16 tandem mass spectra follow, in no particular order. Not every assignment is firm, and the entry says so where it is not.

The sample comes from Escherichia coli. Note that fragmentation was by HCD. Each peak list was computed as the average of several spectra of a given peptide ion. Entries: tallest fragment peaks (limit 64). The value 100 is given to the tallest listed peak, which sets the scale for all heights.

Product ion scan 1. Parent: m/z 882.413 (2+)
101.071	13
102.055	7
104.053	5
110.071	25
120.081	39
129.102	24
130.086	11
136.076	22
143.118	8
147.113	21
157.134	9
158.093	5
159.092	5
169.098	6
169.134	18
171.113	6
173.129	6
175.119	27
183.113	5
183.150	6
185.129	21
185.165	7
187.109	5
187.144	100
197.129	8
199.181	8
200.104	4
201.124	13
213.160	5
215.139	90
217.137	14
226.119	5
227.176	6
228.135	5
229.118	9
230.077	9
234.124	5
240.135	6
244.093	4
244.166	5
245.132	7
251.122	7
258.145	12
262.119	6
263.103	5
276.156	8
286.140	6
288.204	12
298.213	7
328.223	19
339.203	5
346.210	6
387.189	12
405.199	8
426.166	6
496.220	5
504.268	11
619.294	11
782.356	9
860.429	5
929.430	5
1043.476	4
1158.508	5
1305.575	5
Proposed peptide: TLLMFDNFYDVEEK
Confidence: near certain
Other contenders: none
Modifications: none | Elemental formula: C81H118N16O26S | Species: Escherichia coli
Labelled peaks: y(1) at 147.11, y(2) at 276.16, y(3) at 405.20, y(4) at 504.27, y(5) at 619.29, y(6) at 782.36, y(7) at 929.43, y(8) at 1043.48, y(10) at 1305.58, b(2) at 215.14, b(3) at 328.22, y(1)-H2O at 129.10, y(1)-NH3 at 130.09, y(2)-H2O at 258.15, y(3)-H2O at 387.19, b(2)-H2O at 197.13, a(2) at 187.14, internal-LL-CO at 199.18, internal-VE-CO at 201.12, internal-LM-CO at 217.14, internal-LL at 227.18, internal-VE at 229.12, internal-DN at 230.08, internal-NF-CO at 234.12, internal-LM at 245.13, internal-NF at 262.12, internal-FD at 263.10, internal-FYD at 426.17, imm(E) at 102.06, imm(M) at 104.05, imm(F) at 120.08, imm(Y) at 136.08

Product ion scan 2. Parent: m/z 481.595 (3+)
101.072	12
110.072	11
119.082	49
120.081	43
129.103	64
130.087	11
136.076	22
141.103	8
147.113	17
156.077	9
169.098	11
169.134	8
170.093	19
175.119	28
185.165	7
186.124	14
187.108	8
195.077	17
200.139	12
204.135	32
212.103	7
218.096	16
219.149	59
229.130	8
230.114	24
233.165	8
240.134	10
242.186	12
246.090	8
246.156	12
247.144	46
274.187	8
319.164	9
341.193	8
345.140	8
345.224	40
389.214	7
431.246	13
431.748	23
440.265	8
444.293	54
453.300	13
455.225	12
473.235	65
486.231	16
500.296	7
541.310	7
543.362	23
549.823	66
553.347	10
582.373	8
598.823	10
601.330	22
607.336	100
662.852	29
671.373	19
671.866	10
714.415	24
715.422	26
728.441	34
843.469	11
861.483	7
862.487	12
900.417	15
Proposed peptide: TQDVRN[+0.9840]GQVVVAR
Confidence: near certain
Other contenders: none
Modifications: deamidation on N6 | Elemental formula: C59H103N21O21 | Species: Escherichia coli
Labelled peaks: y(1) at 175.12, y(2) at 246.16, y(3) at 345.22, y(4) at 444.29, y(5) at 543.36, y(7) at 728.44, y(8) at 843.47, y(10) 2+ at 549.82, y(11) 2+ at 607.34, b(2) at 230.11, b(3) at 345.14, b(8) at 900.42, y(2)-NH3 at 229.13, y(10)-NH3 2+ at 541.31, y(11)-NH3 2+ at 598.82, y(12)-NH3 2+ at 662.85, b(2)-H2O at 212.10, internal-DVRN[+0.9840] at 486.23, imm(Q) at 101.07

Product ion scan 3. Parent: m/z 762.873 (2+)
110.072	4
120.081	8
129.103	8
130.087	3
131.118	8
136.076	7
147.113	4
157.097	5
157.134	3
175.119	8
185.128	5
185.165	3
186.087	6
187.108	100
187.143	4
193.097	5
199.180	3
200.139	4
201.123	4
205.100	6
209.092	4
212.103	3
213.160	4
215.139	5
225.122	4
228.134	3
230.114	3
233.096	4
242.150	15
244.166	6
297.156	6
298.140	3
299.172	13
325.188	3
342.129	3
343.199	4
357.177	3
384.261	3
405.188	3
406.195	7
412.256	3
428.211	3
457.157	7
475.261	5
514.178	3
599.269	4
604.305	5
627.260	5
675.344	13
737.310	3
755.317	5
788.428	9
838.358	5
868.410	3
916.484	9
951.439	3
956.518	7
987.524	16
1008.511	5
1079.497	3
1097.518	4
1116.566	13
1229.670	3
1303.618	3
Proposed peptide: LQPDEDGIGATLQPA
Confidence: very likely
Other contenders: none
Modifications: none | Elemental formula: C65H105N17O25
Labelled peaks: y(2) at 187.11, b(2) at 242.15, b(7) at 755.32, b(8) at 868.41, b(11) at 1097.52, y(3)-H2O at 297.16, y(3)-NH3 at 298.14, b(2)-NH3 at 225.12, b(7)-H2O at 737.31, b(11)-H2O at 1079.50, internal-GAT-H2O at 212.10, internal-GIG at 228.13, internal-GAT at 230.11, internal-GIGA at 299.17, internal-TLQ-H2O at 325.19, internal-PDE at 342.13, internal-TLQ at 343.20, internal-PDED at 457.16, internal-PDEDG at 514.18, internal-PDEDGI at 627.26

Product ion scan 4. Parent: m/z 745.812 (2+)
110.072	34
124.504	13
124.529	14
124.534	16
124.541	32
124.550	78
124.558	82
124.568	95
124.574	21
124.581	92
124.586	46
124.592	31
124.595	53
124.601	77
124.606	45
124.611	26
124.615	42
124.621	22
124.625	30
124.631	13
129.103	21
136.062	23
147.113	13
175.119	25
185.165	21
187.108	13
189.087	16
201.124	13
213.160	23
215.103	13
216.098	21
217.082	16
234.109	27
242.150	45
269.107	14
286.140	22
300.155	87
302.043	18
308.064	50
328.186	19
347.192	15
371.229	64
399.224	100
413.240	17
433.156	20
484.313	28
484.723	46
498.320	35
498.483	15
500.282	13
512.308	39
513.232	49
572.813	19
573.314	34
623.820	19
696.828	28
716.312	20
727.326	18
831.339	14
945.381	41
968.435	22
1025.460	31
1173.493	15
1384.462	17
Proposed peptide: TSEDINDALNY[+79.9663]R
Confidence: very likely
Other contenders: none
Modifications: phosphorylation on Y11 | Elemental formula: C58H92N17O27P | Species: Escherichia coli
Labelled peaks: y(1) at 175.12, y(5) at 716.31, y(6) at 831.34, y(7) at 945.38, y(9) at 1173.49, b(2) at 189.09, b(4) at 433.16, prec-H3PO4 2+ at 696.83

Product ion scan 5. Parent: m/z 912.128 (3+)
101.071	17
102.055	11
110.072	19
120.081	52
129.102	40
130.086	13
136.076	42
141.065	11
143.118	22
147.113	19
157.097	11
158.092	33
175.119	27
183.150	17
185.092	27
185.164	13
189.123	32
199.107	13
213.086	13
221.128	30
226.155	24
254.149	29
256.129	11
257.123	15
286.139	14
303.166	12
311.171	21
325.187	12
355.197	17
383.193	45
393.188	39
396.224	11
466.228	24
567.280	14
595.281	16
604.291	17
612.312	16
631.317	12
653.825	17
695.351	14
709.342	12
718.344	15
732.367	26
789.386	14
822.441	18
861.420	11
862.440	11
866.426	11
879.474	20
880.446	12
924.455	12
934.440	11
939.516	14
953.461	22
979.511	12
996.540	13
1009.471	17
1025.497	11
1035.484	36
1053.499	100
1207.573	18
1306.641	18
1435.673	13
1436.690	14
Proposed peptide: TPGHPEIGYTPGVETTTGPLGQGLANAV
Confidence: very likely
Other contenders: none
Modifications: none | Elemental formula: C120H188N32O41 | Species: Escherichia coli
Labelled peaks: y(2) at 189.12, y(3) at 303.17, y(10) at 939.52, y(11) at 996.54, b(2) at 199.11, b(3) at 256.13, b(4) at 393.19, b(7) at 732.37, b(8) at 789.39, b(10) at 1053.50, b(12) at 1207.57, b(12) 2+ at 604.29, b(13) at 1306.64, b(13) 2+ at 653.83, b(14) at 1435.67, b(14) 2+ at 718.34, y(3)-NH3 at 286.14, y(11)-NH3 at 979.51, b(9)-H2O at 934.44, b(10)-H2O at 1035.48, b(12)-H2O 2+ at 595.28, b(14)-H2O 2+ at 709.34, a(10) at 1025.50, internal-GV-CO at 129.10, internal-GV at 157.10, internal-PGV at 254.15, internal-ANA at 257.12, internal-GPLG at 325.19, internal-TPGV at 355.20, internal-PGVE at 383.19, internal-PLGQ at 396.22, internal-PGHPEI at 631.32, imm(Q) at 101.07, imm(E) at 102.06, imm(H) at 110.07, imm(Y) at 136.08, b(14) iso1 at 1436.69

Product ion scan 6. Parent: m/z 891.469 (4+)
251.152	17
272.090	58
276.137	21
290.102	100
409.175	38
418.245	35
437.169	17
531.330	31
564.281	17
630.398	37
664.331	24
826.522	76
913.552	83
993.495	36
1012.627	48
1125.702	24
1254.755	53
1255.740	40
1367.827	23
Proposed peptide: SSDFQTDGGLVHLALAFN[+0.9840]PSHLEIVSPVVIGSVR
Confidence: very likely
Other contenders: none
Modifications: deamidation on N18 | Elemental formula: C160H252N42O50 | Species: Escherichia coli
Labelled peaks: y(4) at 418.25, y(5) at 531.33, y(6) at 630.40, y(8) at 826.52, y(9) at 913.55, y(10) at 1012.63, y(11) at 1125.70, y(12) at 1254.76, y(13) at 1367.83, b(3) at 290.10, b(4) at 437.17, b(3)-H2O at 272.09, a(4) at 409.18, internal-HL at 251.15, internal-FQ at 276.14, internal-PSHLE at 564.28, y(12) iso1 at 1255.74

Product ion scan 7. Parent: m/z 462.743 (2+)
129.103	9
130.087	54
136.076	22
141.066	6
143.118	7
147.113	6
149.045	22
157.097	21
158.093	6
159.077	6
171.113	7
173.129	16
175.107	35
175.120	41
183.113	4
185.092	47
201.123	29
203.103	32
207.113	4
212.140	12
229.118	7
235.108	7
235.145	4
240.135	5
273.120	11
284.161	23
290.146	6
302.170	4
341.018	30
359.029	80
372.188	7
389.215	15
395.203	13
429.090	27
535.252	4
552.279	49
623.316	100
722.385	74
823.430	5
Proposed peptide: TTVAYVDR
Confidence: near certain
Other contenders: none
Modifications: none | Elemental formula: C40H65N11O14
Labelled peaks: y(1) at 175.12, y(2) at 290.15, y(3) at 389.22, y(4) at 552.28, y(5) at 623.32, y(6) at 722.39, y(7) at 823.43, b(2) at 203.10, b(3) at 302.17, y(1)-NH3 at 158.09, y(2)-NH3 at 273.12, y(3)-NH3 at 372.19, y(4)-NH3 at 535.25, b(2)-H2O at 185.09, b(3)-H2O at 284.16, a(2) at 175.11, internal-VA-CO at 143.12, internal-VA at 171.11, internal-TV-CO at 173.13, internal-TV-H2O at 183.11, internal-TV at 201.12, internal-AY-CO at 207.11, internal-AY at 235.11, imm(Y) at 136.08

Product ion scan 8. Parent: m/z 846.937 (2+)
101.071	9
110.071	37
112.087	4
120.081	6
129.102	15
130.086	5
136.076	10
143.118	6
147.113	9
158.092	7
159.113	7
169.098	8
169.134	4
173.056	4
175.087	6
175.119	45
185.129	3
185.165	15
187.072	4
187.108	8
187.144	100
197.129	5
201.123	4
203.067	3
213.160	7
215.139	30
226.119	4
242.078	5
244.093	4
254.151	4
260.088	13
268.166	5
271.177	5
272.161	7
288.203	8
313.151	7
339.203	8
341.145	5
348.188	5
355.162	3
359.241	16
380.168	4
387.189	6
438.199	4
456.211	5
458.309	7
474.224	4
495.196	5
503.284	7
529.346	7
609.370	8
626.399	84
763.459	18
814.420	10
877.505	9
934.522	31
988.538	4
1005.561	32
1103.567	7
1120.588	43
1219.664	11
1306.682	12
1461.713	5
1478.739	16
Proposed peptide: TLGDSVDAGNHPAVALR
Confidence: near certain
Other contenders: none
Modifications: none | Elemental formula: C71H117N23O25 | Species: Escherichia coli
Labelled peaks: y(1) at 175.12, y(2) at 288.20, y(3) at 359.24, y(4) at 458.31, y(5) at 529.35, y(6) at 626.40, y(7) at 763.46, y(8) at 877.51, y(9) at 934.52, y(10) at 1005.56, y(10) 2+ at 503.28, y(11) at 1120.59, y(12) at 1219.66, y(13) at 1306.68, y(15) at 1478.74, b(2) at 215.14, b(3) at 272.16, b(4) at 387.19, b(5) at 474.22, y(1)-NH3 at 158.09, y(2)-NH3 at 271.18, y(6)-NH3 at 609.37, y(10)-NH3 at 988.54, y(11)-NH3 at 1103.57, y(15)-NH3 at 1461.71, b(2)-H2O at 197.13, b(3)-H2O at 254.15, b(5)-H2O at 456.21, a(2) at 187.14, internal-SV-CO at 159.11, internal-PA at 169.10, internal-GD at 173.06, internal-AL at 185.13, internal-DA at 187.07, internal-SV at 187.11, internal-DS at 203.07, internal-GDS-H2O at 242.08, internal-DAG at 244.09, internal-GDS at 260.09, internal-PAV at 268.17, internal-PAVA at 339.20, internal-AGNH at 380.17, imm(H) at 110.07, imm(R-NH3) at 112.09

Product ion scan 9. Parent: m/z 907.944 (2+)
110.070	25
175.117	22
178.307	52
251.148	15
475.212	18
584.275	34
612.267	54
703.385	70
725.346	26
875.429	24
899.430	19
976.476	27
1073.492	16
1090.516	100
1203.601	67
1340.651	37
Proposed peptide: STTNAHINTGDGVGMAIR
Confidence: very likely
Other contenders: none
Modifications: none | Elemental formula: C73H123N25O27S | Species: Escherichia coli
Labelled peaks: y(1) at 175.12, y(7) at 703.39, y(9) at 875.43, y(10) at 976.48, y(11) at 1090.52, y(12) at 1203.60, y(13) at 1340.65, b(5) at 475.21, b(6) at 612.27, b(7) at 725.35, y(11)-NH3 at 1073.49, a(6) at 584.28, prec-NH3 2+ at 899.43, internal-HI at 251.15, imm(H) at 110.07

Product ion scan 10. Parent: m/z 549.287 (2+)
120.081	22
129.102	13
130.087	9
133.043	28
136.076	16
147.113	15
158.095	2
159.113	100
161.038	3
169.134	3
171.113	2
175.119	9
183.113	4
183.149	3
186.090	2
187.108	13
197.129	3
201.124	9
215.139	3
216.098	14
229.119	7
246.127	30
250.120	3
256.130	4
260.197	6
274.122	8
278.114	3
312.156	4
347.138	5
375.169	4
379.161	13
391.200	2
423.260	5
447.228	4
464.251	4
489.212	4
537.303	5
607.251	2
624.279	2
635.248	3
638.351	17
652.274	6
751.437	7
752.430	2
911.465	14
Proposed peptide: SVC[+57.0215]ITNYIK
Confidence: near certain
Other contenders: none
Modifications: carbamidomethylation on C3 | Elemental formula: C48H80N12O15S
Labelled peaks: y(1) at 147.11, y(2) at 260.20, y(3) at 423.26, y(4) at 537.30, y(5) at 638.35, y(6) at 751.44, y(7) at 911.47, b(2) at 187.11, b(3) at 347.14, y(1)-H2O at 129.10, y(1)-NH3 at 130.09, y(7)-H2O 2+ at 447.23, a(2) at 159.11, internal-IT-H2O at 197.13, internal-IT at 215.14, internal-TN at 216.10, internal-C[+57.0215]I-CO at 246.13, internal-NY-CO at 250.12, internal-C[+57.0215]I at 274.12, internal-NY at 278.11, internal-C[+57.0215]IT at 375.17, internal-TNY at 379.16, internal-NYI at 391.20, internal-C[+57.0215]ITN at 489.21, imm(C(cam)) at 133.04, imm(Y) at 136.08, y(6) iso1 at 752.43

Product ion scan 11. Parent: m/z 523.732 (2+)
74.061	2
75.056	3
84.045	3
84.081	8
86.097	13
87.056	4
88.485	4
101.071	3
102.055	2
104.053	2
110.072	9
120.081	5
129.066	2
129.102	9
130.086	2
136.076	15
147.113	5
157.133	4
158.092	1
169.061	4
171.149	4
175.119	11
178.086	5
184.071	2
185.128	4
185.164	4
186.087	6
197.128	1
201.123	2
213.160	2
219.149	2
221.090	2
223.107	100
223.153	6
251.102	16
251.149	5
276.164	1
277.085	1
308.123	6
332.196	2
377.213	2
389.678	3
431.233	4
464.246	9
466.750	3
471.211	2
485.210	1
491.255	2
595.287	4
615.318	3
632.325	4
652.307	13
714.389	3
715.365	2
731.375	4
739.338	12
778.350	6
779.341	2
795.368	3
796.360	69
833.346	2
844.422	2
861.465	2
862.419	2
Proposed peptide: SYGSGMSTTR
Confidence: near certain
Other contenders: none
Modifications: none | Elemental formula: C41H67N13O17S | Species: Escherichia coli
Labelled peaks: y(1) at 175.12, y(2) at 276.16, y(3) at 377.21, y(4) at 464.25, y(5) at 595.29, y(6) at 652.31, y(7) at 739.34, y(8) at 796.36, b(2) at 251.10, b(3) at 308.12, y(1)-NH3 at 158.09, y(8)-H2O at 778.35, y(8)-NH3 at 779.34, y(8)-H2O 2+ at 389.68, y(9)-H2O 2+ at 471.21, a(2) at 223.11, internal-YG at 221.09, imm(T) at 74.06, imm(M) at 104.05, imm(Y) at 136.08

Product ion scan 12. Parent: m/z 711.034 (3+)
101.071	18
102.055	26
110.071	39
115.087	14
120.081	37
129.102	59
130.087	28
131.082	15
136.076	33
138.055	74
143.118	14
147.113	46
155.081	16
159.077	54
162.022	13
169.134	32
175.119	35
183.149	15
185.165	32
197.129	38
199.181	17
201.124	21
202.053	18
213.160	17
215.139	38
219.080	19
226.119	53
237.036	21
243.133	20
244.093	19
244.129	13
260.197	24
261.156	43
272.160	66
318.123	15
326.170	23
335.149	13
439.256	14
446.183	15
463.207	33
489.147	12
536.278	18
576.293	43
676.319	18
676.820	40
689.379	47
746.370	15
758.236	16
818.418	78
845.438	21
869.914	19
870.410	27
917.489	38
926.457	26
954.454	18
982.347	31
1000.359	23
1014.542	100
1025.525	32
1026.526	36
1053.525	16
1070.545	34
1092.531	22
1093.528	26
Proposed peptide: TGLLSSSATSGVPQVENLENK
Confidence: very likely
Other contenders: none
Modifications: none | Elemental formula: C89H151N25O35
Labelled peaks: y(1) at 147.11, y(2) at 261.16, y(2) 2+ at 131.08, y(6) at 746.37, y(7) at 845.44, y(9) at 1070.55, b(2) at 159.08, b(3) at 272.16, y(1)-H2O at 129.10, y(1)-NH3 at 130.09, y(2)-NH3 at 244.13, y(9)-NH3 at 1053.53, imm(Q) at 101.07, imm(E) at 102.06

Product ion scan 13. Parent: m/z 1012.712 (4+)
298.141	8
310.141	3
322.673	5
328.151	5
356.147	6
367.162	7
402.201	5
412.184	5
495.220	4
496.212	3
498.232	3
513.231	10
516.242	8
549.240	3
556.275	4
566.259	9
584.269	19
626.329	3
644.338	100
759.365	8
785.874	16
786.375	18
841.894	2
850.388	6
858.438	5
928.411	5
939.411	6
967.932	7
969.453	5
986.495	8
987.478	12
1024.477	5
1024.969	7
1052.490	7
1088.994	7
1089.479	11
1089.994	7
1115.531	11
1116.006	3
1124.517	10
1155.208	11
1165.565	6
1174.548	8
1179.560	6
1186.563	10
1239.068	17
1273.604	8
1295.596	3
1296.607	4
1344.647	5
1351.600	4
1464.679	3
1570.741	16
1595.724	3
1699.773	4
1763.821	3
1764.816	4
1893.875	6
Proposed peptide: TPEGQAPEEIIM[+15.9949]DQHEEIEAVEPDASAEQVDPRDEK
Confidence: very likely
Other contenders: none
Modifications: oxidation on M12 | Elemental formula: C168H263N45O69S
Labelled peaks: y(5) at 644.34, y(5) 2+ at 322.67, y(6) at 759.37, y(7) at 858.44, y(8) at 986.50, y(9) at 1115.53, y(10) at 1186.56, y(11) at 1273.60, y(12) at 1344.65, b(3) at 328.15, b(5) at 513.23, b(6) at 584.27, b(9) at 939.41, b(10) at 1052.49, b(11) at 1165.57, b(29) 2+ at 1595.72, y(5)-H2O at 626.33, y(8)-NH3 at 969.45, b(3)-H2O at 310.14, b(4)-H2O at 367.16, b(5)-H2O at 495.22, b(5)-NH3 at 496.21, b(6)-H2O at 566.26, b(12)-NH3 at 1295.60, a(6) at 556.28, internal-APE at 298.14, internal-PEE at 356.15, internal-PEGQ at 412.18, internal-PRDE at 498.23, b(12)-NH3 iso1 at 1296.61

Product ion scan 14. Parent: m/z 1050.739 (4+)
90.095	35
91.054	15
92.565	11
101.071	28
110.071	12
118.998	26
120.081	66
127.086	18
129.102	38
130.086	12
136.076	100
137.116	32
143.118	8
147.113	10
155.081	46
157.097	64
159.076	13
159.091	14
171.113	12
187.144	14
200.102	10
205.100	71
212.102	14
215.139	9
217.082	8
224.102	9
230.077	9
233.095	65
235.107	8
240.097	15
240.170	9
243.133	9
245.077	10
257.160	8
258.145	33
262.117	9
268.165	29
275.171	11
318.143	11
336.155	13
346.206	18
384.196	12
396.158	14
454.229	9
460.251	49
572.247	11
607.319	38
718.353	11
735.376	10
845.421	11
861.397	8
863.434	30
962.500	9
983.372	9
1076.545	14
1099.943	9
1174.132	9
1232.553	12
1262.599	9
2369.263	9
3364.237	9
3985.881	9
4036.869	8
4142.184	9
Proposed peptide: TMYATLEEAIDAAREEFLADN[+0.9840]PGIDAEN[+0.9840]ANVQQFNAQK
Confidence: very likely
Other contenders: none
Modifications: deamidation on N21 and deamidation on N28 | Elemental formula: C180H275N47O67S
Labelled peaks: y(1) at 147.11, y(2) at 275.17, y(3) at 346.21, y(4) at 460.25, y(5) at 607.32, y(6) at 735.38, y(7) at 863.43, y(8) at 962.50, y(9) at 1076.55, y(11) at 1262.60, b(2) at 233.10, b(3) at 396.16, y(1)-H2O at 129.10, y(1)-NH3 at 130.09, y(2)-H2O at 257.16, y(2)-NH3 at 258.15, y(6)-NH3 at 718.35, a(2) at 205.10, internal-PG-CO at 127.09, internal-GI-CO at 143.12, internal-PG at 155.08, internal-GI at 171.11, internal-TL-CO at 187.14, internal-AQ at 200.10, internal-TL at 215.14, internal-EN[+0.9840]-CO at 217.08, internal-YA at 235.11, internal-LE at 243.13, internal-EN[+0.9840] at 245.08, internal-FN at 262.12, internal-PGI at 268.17, internal-YAT-H2O at 318.14, internal-YAT at 336.16, internal-PGIDA at 454.23, imm(Q) at 101.07, imm(F) at 120.08, imm(Y) at 136.08

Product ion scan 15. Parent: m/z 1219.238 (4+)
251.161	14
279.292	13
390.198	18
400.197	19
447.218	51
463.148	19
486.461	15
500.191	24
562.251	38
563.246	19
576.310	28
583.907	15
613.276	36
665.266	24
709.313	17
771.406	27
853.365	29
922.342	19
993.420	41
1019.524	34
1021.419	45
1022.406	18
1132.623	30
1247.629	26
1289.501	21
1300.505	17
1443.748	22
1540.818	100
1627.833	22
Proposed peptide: SSC[+57.0215]SSRPC[+57.0215]VPSSC[+57.0215]C[+57.0215]GTTLPGAC[+57.0215]N[+0.9840]IPAN[+0.9840]VGSC[+57.0215]N[+0.9840]WFC[+57.0215]EGSFDGNEK
Confidence: toss-up
Other contenders: none
Labelled peaks: y(3) at 390.20, y(4) at 447.22, y(5) at 562.25, y(6) at 709.31, y(8) at 853.37, y(11) at 1289.50, b(6) at 665.27, b(8) at 922.34, b(9) at 1021.42, a(9) at 993.42, y(5) iso1 at 563.25, b(9) iso1 at 1022.41

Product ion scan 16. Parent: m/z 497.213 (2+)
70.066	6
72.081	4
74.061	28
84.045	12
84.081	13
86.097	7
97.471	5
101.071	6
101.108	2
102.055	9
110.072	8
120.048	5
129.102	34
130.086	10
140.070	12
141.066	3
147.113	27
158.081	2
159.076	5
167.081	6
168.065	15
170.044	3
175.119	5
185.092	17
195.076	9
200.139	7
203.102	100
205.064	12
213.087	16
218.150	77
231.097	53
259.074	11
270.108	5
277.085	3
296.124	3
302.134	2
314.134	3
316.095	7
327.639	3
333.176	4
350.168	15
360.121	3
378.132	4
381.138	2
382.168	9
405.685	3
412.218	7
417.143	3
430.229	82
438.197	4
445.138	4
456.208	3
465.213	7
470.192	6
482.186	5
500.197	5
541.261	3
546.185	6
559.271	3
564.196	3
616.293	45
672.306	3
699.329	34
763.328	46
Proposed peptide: TEM[+15.9949]GEPDAK
Confidence: near certain
Other contenders: none
Modifications: oxidation on M3 | Elemental formula: C39H64N10O18S | Species: Escherichia coli
Labelled peaks: y(1) at 147.11, y(2) at 218.15, y(3) at 333.18, y(4) at 430.23, y(5) at 559.27, y(6) at 616.29, y(7) at 763.33, y(7) 2+ at 382.17, b(2) at 231.10, b(3) at 378.13, b(5) at 564.20, y(1)-H2O at 129.10, y(1)-NH3 at 130.09, y(2)-H2O at 200.14, y(4)-H2O at 412.22, y(5)-H2O at 541.26, y(7)-CH4SO at 699.33, y(7)-CH4SO 2+ at 350.17, b(2)-H2O at 213.09, b(3)-CH4SO at 314.13, b(3)-H2O at 360.12, b(4)-H2O at 417.14, b(5)-CH4SO at 500.20, b(5)-H2O at 546.19, a(1) at 74.06, a(2) at 203.10, prec-CH4SO 2+ at 465.21, internal-M[+15.9949]G at 205.06, internal-EM[+15.9949]-H2O at 259.07, internal-EM[+15.9949] at 277.09, imm(P) at 70.07, imm(E-H2O) at 84.05, imm(K-NH3) at 84.08, imm(K) at 101.11, imm(E) at 102.06